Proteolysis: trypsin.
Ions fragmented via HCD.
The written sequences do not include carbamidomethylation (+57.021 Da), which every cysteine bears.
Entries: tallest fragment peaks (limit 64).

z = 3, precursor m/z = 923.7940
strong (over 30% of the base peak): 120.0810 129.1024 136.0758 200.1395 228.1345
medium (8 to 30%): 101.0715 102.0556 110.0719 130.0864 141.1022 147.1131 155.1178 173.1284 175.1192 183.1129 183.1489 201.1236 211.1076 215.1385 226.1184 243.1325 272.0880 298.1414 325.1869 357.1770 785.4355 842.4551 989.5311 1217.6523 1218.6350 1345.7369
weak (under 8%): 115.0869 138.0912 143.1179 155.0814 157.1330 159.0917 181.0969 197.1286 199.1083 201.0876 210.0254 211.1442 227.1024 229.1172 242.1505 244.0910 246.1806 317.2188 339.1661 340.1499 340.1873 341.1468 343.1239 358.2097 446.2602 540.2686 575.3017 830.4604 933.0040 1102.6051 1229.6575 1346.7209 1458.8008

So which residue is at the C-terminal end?
The residue is lysine (K).

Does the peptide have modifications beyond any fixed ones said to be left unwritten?
No, none.

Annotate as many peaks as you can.
y1	147.11
y2	246.18
y3	317.22
y4	446.26
y5	575.30
y7	785.44
y8	842.46
y9	989.53
y10	1102.61
y11	1217.65
y12	1345.74
y13	1458.80
b2	228.13
b3	357.18
y1-H2O	129.10
y1-NH3	130.09
b2-NH3	211.11
b3-H2O	339.17
b3-NH3	340.15
a2	200.14
internal-GP	155.08
internal-PL-CO	183.15
internal-EA	201.09
internal-DI-CO	201.12
internal-PL	211.14
internal-LE-CO	215.14
internal-DI	229.12
internal-LE	243.13
internal-PLE	340.19
internal-PLEEA	540.27
Imm-E	102.06
Imm-F	120.08
Imm-Y	136.08

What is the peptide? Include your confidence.
NLEASSDYCSALLKDIFGPLEEAVK (0.99)

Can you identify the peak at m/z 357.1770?
m/z 357.1770 is due to b3, that is, the first 3 residues (NLE), charge 1+.

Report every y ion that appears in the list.
y1, y2, y3, y4, y5, y7, y8, y9, y10, y11, y12 and y13.

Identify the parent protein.
Guanylate-binding protein 5 (GBP5, Q96PP8), residues 397 to 421.